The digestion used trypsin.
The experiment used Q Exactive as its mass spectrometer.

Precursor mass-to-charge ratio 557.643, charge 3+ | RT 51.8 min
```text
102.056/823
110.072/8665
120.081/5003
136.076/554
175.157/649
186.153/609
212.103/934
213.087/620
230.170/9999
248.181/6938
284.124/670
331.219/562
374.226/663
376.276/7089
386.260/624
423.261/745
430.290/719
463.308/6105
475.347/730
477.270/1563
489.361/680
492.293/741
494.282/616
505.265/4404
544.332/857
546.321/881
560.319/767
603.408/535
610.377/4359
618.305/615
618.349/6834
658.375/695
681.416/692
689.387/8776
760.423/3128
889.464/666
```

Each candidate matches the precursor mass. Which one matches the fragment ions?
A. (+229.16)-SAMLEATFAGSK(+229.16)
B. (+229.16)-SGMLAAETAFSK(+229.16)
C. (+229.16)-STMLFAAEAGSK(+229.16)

B. b and y ions matched in the spectrum: 2 for A, 10 for B and 2 for C.

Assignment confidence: near certain
Fragment assignments: E immonium = 102.056, F immonium = 120.081, cleaved tag = 230.170, b2 = 374.226, y1 = 376.276, y2 = 463.308, a3 = 477.270, b3 = 505.265, y3 = 610.377, b4 = 618.349, y4 = 681.416, b5 = 689.387, b6 = 760.423, b7 = 889.464